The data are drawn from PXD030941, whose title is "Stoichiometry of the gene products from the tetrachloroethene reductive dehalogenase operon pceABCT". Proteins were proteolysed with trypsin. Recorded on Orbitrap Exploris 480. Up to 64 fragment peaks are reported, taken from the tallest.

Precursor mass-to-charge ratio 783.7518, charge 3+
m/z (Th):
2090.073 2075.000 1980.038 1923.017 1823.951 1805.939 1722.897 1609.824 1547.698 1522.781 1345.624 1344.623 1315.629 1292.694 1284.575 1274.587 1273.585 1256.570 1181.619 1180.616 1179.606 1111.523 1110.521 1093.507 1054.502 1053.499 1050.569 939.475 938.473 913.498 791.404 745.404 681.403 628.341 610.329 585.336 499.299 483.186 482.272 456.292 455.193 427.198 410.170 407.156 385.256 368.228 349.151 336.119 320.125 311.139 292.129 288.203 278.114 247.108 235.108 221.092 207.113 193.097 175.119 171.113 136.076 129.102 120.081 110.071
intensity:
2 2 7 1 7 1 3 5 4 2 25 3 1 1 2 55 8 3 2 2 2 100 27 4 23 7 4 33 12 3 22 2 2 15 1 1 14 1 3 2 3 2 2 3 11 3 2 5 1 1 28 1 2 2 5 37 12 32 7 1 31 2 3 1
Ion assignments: 938.473 (b18-H2O(2+)) | 1823.951 (y16) | 175.119 (y1) | 1980.038 (y18) | 1609.824 (y14) | 1050.569 (y9) | 1722.897 (y15) | 456.292 (y4) | 1181.619 (y10 M+2) | 2090.073 (y19-H2O) | 1522.781 (y13) | 1180.616 (y10 M+1) | 1179.606 (y10) | 171.113 (b2) | 1923.017 (y17) | 110.071 (immonium H) | 1805.939 (y16-H2O) | 1292.694 (y11) | 585.336 (y5)
Best hit: LGAQGVTLSTELEHSQIEPLAR
Certainty: probable
Mass error: -0.0 ppm
Matched intensity: 10%
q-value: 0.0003